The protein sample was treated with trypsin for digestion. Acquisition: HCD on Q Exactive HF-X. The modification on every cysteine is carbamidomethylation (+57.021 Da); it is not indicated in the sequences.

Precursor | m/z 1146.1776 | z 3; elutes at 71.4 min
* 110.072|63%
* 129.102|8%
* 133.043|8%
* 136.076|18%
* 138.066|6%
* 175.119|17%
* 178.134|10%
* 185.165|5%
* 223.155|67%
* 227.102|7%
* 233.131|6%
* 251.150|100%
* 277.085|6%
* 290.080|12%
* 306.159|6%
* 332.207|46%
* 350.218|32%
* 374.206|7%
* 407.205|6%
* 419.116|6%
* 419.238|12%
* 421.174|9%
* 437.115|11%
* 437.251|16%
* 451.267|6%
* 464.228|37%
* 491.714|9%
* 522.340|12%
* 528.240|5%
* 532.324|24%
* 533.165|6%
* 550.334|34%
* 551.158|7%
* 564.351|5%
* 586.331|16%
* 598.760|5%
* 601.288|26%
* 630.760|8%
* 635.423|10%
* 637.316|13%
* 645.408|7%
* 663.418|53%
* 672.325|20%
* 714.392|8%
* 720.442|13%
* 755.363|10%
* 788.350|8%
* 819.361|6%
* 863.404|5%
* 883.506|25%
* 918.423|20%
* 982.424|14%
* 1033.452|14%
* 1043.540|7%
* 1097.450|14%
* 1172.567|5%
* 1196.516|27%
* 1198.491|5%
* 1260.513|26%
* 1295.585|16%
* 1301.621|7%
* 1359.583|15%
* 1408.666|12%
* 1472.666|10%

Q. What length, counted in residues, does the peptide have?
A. 28 amino acid residues.

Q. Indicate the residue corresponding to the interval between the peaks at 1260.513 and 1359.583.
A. Measured gap 99.070 versus residue mass 99.068: a match to valine (V).

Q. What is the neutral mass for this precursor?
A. (m/z − 1.00728) × 3 = 3435.511 Da.

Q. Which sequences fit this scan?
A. HLVSLIGYCEENCEM(ox)ILVYDYM(ox)AHGTMR (confidence 0.99)

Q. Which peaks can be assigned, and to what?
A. 110.072 [imm. H], 133.043 [imm. C(cam)], 136.076 [imm. Y], 175.119 [y(1)], 223.155 [a(2)], 251.150 [b(2)], 277.085 [int(EM(ox))], 290.080 [int(CE)], 306.159 [y(2)], 350.218 [b(3)], 407.205 [y(3)], 419.238 [b(4)-H2O], 437.115 [int(CEM(ox))], 437.251 [b(4)], 464.228 [y(4)], 491.714 [y(8)++], 522.340 [a(5)], 532.324 [b(5)-H2O], 533.165 [int(CEEN)], 550.334 [b(5)], 551.158 [int(NCEM(ox))], 598.760 [y(10)-CH4SO++], 601.288 [y(5)], 630.760 [y(10)++], 635.423 [a(6)], 645.408 [b(6)-H2O], 663.418 [b(6)], 672.325 [y(6)], 720.442 [b(7)], 755.363 [y(7)-CH4SO], 788.350 [b(13)++], 819.361 [y(7)], 883.506 [b(8)], 918.423 [y(8)-CH4SO], 982.424 [y(8)], 1033.452 [y(9)-CH4SO], 1043.540 [b(9)], 1097.450 [y(9)], 1172.567 [b(10)], 1196.516 [y(10)-CH4SO], 1260.513 [y(10)], 1295.585 [y(11)-CH4SO], 1301.621 [b(11)], 1359.583 [y(11)], 1408.666 [y(12)-CH4SO], 1472.666 [y(12)]

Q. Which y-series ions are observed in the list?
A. y1, y2, y3, y4, y5, y6, y7, y8, y9, y10, y11 and y12.

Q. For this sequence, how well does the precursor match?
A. Compared with the calculated m/z (1146.1761), the error amounts to +1.3 ppm.

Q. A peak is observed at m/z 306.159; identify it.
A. For m/z 306.159, the assignment is y(2): the last 2 residues (MR), charge 1+.

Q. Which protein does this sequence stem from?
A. Receptor-like protein kinase FERONIA (FER, Q9SCZ4), residues 592 to 619 (other genes whose proteins hold it: 4).